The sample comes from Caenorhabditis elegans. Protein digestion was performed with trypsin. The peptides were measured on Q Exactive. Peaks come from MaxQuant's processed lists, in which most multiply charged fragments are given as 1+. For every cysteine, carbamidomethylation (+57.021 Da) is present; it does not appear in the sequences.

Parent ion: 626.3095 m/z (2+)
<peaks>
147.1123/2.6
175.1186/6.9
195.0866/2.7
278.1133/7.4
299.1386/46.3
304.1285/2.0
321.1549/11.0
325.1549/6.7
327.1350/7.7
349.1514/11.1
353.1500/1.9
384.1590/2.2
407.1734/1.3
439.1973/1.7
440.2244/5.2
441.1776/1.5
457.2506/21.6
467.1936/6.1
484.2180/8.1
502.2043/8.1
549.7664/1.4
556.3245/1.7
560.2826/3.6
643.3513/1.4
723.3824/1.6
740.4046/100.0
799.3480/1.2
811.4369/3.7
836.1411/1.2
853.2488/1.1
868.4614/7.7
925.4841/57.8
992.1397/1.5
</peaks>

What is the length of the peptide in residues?
Number of residues: 12.

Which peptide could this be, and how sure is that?
1) YYGGAPSVPANR (near certain, 99%)

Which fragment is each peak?
y(1) 175.1186
int(YGG) 278.1133
a(2) 299.1386
b(2) 327.1350
int(YGGA) 349.1514
b(3) 384.1590
y(4)-NH3 440.2244
b(4) 441.1776
y(4) 457.2506
y(5) 556.3245
y(6) 643.3513
y(7)-NH3 723.3824
y(7) 740.4046
y(8) 811.4369
y(9) 868.4614
y(10) 925.4841

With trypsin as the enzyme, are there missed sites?
The peptide contains none.

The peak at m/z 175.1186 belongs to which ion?
m/z 175.1186 is labelled y(1), which refers to the last residue (R), charge 1+.

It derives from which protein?
PERMeable eggshell (perm-4, O44144), residues 95 to 106.

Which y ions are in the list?
y1, y4, y5, y6, y7, y8, y9 and y10.